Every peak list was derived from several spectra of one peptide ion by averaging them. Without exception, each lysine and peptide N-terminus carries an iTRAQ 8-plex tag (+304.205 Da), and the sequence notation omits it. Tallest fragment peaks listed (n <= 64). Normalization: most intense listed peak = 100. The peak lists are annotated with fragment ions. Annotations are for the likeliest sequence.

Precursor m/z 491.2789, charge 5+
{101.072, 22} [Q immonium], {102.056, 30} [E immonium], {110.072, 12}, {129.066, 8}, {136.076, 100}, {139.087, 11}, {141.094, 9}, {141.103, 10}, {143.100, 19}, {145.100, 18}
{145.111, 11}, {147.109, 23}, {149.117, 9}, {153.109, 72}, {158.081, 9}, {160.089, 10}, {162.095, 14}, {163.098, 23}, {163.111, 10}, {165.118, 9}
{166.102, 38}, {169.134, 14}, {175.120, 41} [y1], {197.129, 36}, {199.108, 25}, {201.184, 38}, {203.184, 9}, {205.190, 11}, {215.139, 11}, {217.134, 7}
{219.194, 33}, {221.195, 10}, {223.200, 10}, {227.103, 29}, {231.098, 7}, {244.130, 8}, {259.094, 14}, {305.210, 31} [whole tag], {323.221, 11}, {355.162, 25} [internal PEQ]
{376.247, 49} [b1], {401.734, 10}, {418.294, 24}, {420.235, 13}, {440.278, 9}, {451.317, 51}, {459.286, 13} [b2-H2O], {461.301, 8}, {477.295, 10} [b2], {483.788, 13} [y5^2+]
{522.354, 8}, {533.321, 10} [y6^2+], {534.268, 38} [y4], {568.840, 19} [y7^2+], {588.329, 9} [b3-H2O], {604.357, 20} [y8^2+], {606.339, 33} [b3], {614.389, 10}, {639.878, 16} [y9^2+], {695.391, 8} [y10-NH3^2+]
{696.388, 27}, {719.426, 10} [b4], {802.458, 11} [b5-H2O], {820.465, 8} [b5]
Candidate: ATELTPEQAAAVKPFDR 99%
Molecular formula: C95[13C]14H178N28[15N]2O33 | Theoretical neutral mass: 2451.3583 Da | Intensity explained: 33% | Cleavages seen: 12 of 16 | From protein: Protein YdgH (ydgH, P76177) | Location: 23-39

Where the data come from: The sample derives from Escherichia coli. Ions fragmented via HCD.